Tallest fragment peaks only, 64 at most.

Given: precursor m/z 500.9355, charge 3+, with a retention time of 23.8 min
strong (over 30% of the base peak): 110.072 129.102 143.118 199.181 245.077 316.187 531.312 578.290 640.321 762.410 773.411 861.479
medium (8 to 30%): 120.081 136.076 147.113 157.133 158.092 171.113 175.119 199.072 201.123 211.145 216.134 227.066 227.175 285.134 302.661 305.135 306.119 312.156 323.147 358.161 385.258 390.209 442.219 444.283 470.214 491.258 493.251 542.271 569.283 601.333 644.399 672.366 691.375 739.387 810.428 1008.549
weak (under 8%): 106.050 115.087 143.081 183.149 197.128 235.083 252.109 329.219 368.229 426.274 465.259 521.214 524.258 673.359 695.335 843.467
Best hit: AVANHFVALSTNTR, 0.99
Chemical formula: C65H105N21O20 | Theoretical neutral mass: 1499.7845 Da | Error: +0.1 ppm | Matched intensity: 51% | Bond coverage: 9 of 13 | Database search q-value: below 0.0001 | Protein: Glucose-6-phosphate isomerase (PGI, A7LKP5) | Position in protein: 229-242 | Protein's organism: Echinococcus multilocularis | Order taken from the database: A1-V2, A3-H5, N12-T13
Fragment matches: y1 at 175.12, y3 at 390.21, y4 at 491.26, y5 at 578.29, y6 at 691.38, y7 at 762.41, y8 at 861.48, y9 at 1008.55, b2 at 171.11, b5 at 493.25, b6 at 640.32, b7 at 739.39, b8 at 810.43, y1-NH3 at 158.09, y6-H2O at 673.36, y8-H2O at 843.47, a2 at 143.12, a5 at 465.26, int LS at 201.12, int NH at 252.11, int HF at 285.13, int ANH at 323.15, int ANHF at 470.21, immonium H at 110.07, immonium F at 120.08

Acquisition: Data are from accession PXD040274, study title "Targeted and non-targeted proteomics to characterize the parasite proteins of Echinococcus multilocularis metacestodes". The biological material was derived from Echinococcus multilocularis. Vesicle tissue lysed in 8 M urea, reduced, alkylated, short SDS-PAGE, lane cut into five slices, in-gel trypsin digestion; nanoLC C18 40-min gradient on Q Exactive, data-dependent top-10 label-free acquisition. Conditions of this sample: material: metacestode vesicle tissue; method: nanoLC C18, Q Exactive, data-dependent label-free. Proteins were cut into peptides with trypsin. Note that fragmentation was by HCD.